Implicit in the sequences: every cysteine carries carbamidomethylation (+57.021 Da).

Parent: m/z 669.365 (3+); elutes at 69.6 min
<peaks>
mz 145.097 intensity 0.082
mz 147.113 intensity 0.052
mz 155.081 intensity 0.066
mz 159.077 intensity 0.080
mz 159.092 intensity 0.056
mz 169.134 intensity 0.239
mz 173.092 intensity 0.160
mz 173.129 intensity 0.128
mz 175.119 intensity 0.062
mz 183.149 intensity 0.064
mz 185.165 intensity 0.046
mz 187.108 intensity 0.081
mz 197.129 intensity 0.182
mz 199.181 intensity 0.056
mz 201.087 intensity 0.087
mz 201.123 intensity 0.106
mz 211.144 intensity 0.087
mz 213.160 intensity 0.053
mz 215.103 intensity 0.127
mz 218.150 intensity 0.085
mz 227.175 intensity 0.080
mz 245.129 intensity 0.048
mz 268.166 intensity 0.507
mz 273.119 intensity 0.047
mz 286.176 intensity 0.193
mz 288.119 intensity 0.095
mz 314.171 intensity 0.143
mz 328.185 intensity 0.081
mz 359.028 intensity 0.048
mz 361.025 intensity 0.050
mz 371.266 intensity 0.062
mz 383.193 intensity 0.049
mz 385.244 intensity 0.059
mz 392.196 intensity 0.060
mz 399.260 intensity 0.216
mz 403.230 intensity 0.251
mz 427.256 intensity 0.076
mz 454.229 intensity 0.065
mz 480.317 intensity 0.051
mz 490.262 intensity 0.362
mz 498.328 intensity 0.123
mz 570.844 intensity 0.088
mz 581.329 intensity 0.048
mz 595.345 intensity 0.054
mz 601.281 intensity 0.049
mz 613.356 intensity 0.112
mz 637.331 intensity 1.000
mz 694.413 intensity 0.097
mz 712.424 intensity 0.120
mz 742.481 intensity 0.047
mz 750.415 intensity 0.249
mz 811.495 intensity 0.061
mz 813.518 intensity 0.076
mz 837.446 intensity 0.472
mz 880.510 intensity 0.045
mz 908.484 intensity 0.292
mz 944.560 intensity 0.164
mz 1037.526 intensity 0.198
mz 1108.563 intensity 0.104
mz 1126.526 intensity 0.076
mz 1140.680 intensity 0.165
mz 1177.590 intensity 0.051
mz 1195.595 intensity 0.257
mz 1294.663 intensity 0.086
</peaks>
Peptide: ATILVDVVSAEASIFSGQAK, 99%
Formula: C89H148N22O30
Calculated monoisotopic mass: 2005.0732 Da
Backbone bonds with an ion: 17 of 19
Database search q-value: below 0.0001
Protein's organism: Cupriavidus necator
Residues whose order the peaks leave open: A1-T2, G17-Q18
Explained peaks: 145.097 -> a2, 147.113 -> y1, 155.081 -> b2-H2O, 159.077 -> internal SA, 173.092 -> b2, 185.165 -> internal LV-CO, 187.108 -> internal VS, 199.181 -> internal IL-CO, 201.087 -> internal AE, 201.123 -> y2-NH3, 213.160 -> internal LV, 215.103 -> internal VD, 218.150 -> y2, 227.175 -> internal IL, 268.166 -> b3-H2O, 273.119 -> internal SGQ, 286.176 -> b3, 288.119 -> internal SAE, 314.171 -> internal VDV, 328.185 -> internal LVD, 371.266 -> a4, 399.260 -> b4, 403.230 -> y4, 427.256 -> internal LVDV, 480.317 -> b5-H2O, 490.262 -> y5, 498.328 -> b5, 595.345 -> b6-H2O, 613.356 -> b6, 637.331 -> y6, 694.413 -> b7-H2O, 712.424 -> b7, 750.415 -> y7, 811.495 -> b8, 837.446 -> y8, 880.510 -> b9-H2O, 908.484 -> y9, 1037.526 -> y10, 1108.563 -> y11, 1177.590 -> y12-H2O, 1195.595 -> y12, 1294.663 -> y13

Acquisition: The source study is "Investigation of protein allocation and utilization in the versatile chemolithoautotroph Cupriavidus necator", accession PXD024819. This one is from Cupriavidus necator H16. The study asks how the chemolithoautotroph Cupriavidus necator H16 allocates its proteome across growth conditions. Cells were grown in chemostats limited by fructose, formate, succinate or ammonium, with the dilution (growth) rate raised stepwise from 0.05 to 0.25 per hour. Steady-state proteomes were quantified label-free and used to constrain a resource balance analysis model. Sample details: strain: H16 (DSM 428); genome: GCA_000009285.2; material: whole cells; setting: chemostat steady state; medium: minimal medium, ammonium limitation (fructose carbon source); dilution rate: 0.20 per hour. The proteins underwent trypsin digestion. Instrument used: Q Exactive HF. Fragmentation used: HCD.